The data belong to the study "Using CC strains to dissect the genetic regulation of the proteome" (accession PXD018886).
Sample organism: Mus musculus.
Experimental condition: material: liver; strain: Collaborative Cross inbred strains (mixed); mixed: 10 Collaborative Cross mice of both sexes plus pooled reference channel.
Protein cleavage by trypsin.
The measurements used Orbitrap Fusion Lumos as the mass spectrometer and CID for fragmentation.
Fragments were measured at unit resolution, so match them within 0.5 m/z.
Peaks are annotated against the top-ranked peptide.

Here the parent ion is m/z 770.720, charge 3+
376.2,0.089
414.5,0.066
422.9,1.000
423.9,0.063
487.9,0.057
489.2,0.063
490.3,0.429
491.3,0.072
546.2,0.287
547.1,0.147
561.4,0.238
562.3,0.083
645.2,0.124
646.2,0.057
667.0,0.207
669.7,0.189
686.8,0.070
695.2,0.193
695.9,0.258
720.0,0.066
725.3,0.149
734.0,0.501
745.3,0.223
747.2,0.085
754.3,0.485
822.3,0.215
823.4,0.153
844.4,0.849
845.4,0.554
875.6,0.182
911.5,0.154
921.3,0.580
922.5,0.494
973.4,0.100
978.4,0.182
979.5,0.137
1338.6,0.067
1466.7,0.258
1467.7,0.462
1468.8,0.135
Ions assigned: 376.2: y1 | 490.3: y2 | 561.4: y3 | 747.2: y4 | 844.4: y5 | 422.9: y5²⁺ | 973.4: y6 | 667.0: y9²⁺ | 695.2: y10²⁺ | 745.3: y11²⁺ | 822.3: b5 | 921.3: b6 | 978.4: b7 | 669.7: b10²⁺ | 1466.7: b11 | 734.0: b11²⁺ | 875.6: b13²⁺ | 725.3: b11-H2O²⁺ or b11-NH3²⁺ | 491.3: y2 13C | 562.3: y3 13C | 845.4: y5 13C | 979.5: b7 13C
Ranking:
#1 [+229.1629]-DENSFVGPDFEPWANK[+229.1629]	firm
Calculated monoisotopic mass: 2309.1370 Da | Backbone bonds with an ion: 9 of 15 | Source protein: VPS35 endosomal protein-sorting factor-like (Vps35l, Q8BWQ6) | Organism: Mus musculus | Observed mass: 2309.138 Da